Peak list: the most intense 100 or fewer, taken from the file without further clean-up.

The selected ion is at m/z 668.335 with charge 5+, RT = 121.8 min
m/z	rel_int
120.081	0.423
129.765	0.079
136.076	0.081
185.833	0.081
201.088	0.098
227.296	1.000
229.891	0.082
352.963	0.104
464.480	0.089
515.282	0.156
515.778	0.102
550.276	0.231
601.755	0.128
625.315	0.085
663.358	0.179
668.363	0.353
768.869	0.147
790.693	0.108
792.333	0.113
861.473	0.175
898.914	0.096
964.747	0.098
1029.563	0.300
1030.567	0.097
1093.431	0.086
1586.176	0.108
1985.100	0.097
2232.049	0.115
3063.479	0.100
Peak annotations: y9 (861.473), y11 +PA (1029.563), y11^2 (515.282), b10^2 (601.755), b13^2 +FFS (792.333), y14-17^2 (663.358), immonium F (120.081), y11+i (1030.567)
Likeliest peptide: RNDDEDAKEEFFSLVTVAEIPAEGLSGLGTK (60%)

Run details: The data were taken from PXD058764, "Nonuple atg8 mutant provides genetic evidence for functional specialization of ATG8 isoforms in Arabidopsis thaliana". The sample is from Arabidopsis thaliana. Experimental condition: strain: Col-0; material: seedlings, 7-day-old; extract: streptavidin pull-down of biotinylated proteins, on-bead trypsin digest. Peptides were produced with trypsin as the protease. The peptide ions were fragmented by HCD; the mass spectrometer was Orbitrap Exploris 480.